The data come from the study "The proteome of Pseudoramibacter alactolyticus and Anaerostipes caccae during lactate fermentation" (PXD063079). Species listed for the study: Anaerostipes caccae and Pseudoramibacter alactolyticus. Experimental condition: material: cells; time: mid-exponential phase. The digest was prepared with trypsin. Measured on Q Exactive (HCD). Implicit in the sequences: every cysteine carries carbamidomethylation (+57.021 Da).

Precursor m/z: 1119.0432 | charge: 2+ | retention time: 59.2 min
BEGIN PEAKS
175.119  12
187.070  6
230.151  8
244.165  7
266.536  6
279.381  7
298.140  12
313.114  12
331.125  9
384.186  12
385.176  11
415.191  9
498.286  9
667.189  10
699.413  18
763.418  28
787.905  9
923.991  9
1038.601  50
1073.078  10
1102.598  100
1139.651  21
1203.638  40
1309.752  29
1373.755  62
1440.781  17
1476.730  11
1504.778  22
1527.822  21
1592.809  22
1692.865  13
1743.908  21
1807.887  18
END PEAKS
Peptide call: GGESVDTSMGLTPLEGLIM(ox)GTR
Match probability: 90%
Alternatives: none close
Modifications: oxidation on M19
Error: +0.1 ppm
Cleavages seen: 9 of 21
From protein: Acetate kinase (ackA, B0M9X0)
Protein positions: 221-242
Species: Anaerostipes caccae
Order not fixed by the main ion series: G1-S4, T7-S8, G10-L11, P13-E15, G16-T21
Assignments: y10 = 1102.598, y13 = 1373.755, y10-CH4SO = 1038.601, y11 = 1203.638, y13-CH4SO = 1309.752, y7 = 763.418, y14 = 1504.778, y15-CH4SO = 1527.822, y7-CH4SO = 699.413, y17 = 1807.887, y14-CH4SO = 1440.781, y16 = 1692.865, b4-H2O = 313.114, y1 = 175.119, y15-NH3^2 = 787.905, b4 = 331.125, int GE = 187.070